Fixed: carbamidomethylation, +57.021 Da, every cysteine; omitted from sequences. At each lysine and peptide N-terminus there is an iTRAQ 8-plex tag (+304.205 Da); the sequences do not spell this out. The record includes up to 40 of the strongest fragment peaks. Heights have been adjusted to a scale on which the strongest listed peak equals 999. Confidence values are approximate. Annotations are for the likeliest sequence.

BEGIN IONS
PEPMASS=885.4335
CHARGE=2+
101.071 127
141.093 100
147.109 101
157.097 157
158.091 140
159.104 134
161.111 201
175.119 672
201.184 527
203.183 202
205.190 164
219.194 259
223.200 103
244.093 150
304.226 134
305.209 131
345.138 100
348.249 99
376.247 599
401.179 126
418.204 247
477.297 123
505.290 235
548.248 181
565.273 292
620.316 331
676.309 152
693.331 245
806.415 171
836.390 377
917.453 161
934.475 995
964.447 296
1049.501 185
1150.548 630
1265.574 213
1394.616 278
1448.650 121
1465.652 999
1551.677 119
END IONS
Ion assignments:
101.071  imm(Q)
158.091  y1-NH3
175.119  y1
244.093  DQ internal
345.138  TDQ internal
376.247  b1
401.179  y4-NH3
418.204  y4
477.297  a2
505.290  b2
548.248  y5-NH3
565.273  y5
620.316  b3
676.309  y6-NH3
693.331  y6
806.415  y7
836.390  b5
917.453  y8-NH3
934.475  y8
964.447  b6
1049.501  y9
1150.548  y10
1265.574  y11
1394.616  y12
Assignment: AEDTDQIQFGGER
How sure: very high, 99%
Bonds covered: 10 of 12 | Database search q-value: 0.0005 | Residues whose order the peaks leave open: G10-E12

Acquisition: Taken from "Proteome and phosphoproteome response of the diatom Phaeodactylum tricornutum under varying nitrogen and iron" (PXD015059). The material is from Phaeodactylum tricornutum. Experimental condition: material: cells. Protein cleavage by trypsin. Instrument | LTQ Orbitrap Velos.